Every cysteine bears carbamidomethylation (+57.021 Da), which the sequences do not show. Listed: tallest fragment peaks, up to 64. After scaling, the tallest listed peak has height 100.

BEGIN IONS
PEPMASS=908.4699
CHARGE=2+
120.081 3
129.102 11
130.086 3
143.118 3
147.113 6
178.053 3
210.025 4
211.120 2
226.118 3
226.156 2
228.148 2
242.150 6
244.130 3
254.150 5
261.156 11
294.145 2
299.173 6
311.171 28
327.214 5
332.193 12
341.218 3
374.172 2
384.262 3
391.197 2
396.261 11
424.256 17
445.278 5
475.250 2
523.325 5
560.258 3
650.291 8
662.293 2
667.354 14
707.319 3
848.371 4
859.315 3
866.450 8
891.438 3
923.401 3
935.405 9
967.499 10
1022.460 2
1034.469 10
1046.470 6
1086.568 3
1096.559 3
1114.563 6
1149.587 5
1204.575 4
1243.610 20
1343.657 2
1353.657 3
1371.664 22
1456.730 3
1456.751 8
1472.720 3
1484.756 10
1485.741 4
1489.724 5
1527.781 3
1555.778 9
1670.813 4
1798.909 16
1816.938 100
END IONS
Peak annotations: 1371.664 (b13+), 1243.610 (b12+), 667.354 (b7+), 332.193 (y3+), 129.102 (y1-H2O+), 261.156 (y2+), 1484.756 (b14+), 967.499 (b10+), 1555.778 (b15+), 1456.751 (a14+), 866.450 (b9+), 299.173 (int. IAN), 147.113 (y1+), 1114.563 (b11+), 327.214 (b3+), 1489.724 (y14+), 1149.587 (y10+), 445.278 (y4+), 254.150 (int. VPG), 1527.781 (a15+), 130.086 (y1-NH3+), 120.081 (immonium F), 1096.559 (b11-H2O+), 244.130 (y2-NH3+), 226.118 (int. PGA), 1353.657 (b13-H2O+), 1472.720 (y14-NH3+), 1086.568 (a11+), 228.148 (b2+), 211.120 (b2-NH3+), 475.250 (b10-H2O++)
Peptide matches:
- ARVPGADAQTFEQIANK [99%]
Precursor error: -1.2 ppm
Share of listed intensity explained: 43%
Cleavages seen: 11 of 16
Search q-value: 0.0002
Stretches of unproven order: A1-R2, P4-D7, A8-Q9

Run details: The proteins were cleaved with trypsin. Multiply charged fragments may be listed at their singly charged m/z, since the data were charge-deconvoluted.